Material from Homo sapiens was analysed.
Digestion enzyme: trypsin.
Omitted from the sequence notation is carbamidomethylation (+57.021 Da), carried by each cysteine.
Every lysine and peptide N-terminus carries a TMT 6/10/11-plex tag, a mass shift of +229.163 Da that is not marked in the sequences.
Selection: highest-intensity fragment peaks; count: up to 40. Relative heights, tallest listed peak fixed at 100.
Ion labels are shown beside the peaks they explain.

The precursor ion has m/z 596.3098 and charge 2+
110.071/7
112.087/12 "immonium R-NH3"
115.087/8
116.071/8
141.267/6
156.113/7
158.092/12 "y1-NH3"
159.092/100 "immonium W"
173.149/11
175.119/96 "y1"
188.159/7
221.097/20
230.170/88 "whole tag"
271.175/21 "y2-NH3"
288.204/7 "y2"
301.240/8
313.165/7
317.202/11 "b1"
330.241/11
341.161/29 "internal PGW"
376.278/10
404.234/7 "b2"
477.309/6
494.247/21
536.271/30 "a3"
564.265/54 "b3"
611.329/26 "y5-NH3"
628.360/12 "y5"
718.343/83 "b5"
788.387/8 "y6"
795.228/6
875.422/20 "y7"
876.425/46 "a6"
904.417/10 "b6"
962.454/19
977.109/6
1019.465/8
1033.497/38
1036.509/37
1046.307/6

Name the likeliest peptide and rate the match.
SSCPGWLR
Assignment confidence: 0.99
Could also be: none close

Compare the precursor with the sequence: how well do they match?
The theoretical m/z is 596.3107, which gives an error of -1.6 ppm.